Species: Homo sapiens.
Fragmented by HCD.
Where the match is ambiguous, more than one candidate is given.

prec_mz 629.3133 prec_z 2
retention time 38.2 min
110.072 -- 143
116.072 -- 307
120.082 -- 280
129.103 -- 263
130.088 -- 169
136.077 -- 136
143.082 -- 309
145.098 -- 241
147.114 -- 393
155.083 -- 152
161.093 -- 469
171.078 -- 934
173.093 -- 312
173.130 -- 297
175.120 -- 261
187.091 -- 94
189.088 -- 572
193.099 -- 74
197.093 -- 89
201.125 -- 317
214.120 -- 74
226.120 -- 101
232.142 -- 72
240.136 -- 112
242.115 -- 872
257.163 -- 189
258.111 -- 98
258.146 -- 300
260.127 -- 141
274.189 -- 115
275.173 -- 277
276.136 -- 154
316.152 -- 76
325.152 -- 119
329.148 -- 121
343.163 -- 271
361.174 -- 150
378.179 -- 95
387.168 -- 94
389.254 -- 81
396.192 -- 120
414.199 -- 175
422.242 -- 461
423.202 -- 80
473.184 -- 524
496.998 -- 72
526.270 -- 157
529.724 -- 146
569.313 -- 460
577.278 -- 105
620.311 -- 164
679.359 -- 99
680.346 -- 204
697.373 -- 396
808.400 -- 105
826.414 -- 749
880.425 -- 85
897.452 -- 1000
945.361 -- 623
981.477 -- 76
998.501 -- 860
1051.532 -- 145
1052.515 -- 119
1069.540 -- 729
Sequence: STATAEQFFQK, firm
Formula: C56H84N14O19 | Precursor error: +6.6 ppm | From protein: Protein kinase C-binding protein NELL2 (NELL2, Q99435) | Measured neutral mass: 1256.612 Da | Order not shown by the fragments: S1-T2
Peaks accounted for:
imm(F) 120.08
y1-H2O 129.10
y1-NH3 130.09
internal-TA-CO 145.10
y1 147.11
internal-TA-H2O 155.08
a2 161.09
b2-H2O 171.08
internal-TA 173.09
b2 189.09
b3-H2O 242.12
y2-H2O 257.16
internal-EQ 258.11
y2-NH3 258.15
b3 260.13
y2 275.17
internal-QF 276.14
internal-AEQ 329.15
b4-H2O 343.16
b4 361.17
b5-H2O 414.20
y3 422.24
internal-QFF 423.20
y9-H2O 2+ 526.27
y4 569.31
y10-NH3 2+ 577.28
precursor-H2O 2+ 620.31
y5-NH3 680.35
y5 697.37
y6-H2O 808.40
y6 826.41
y7-NH3 880.43
y7 897.45
y8-NH3 981.48
y8 998.50
y9-H2O 1051.53
y9-NH3 1052.52
y9 1069.54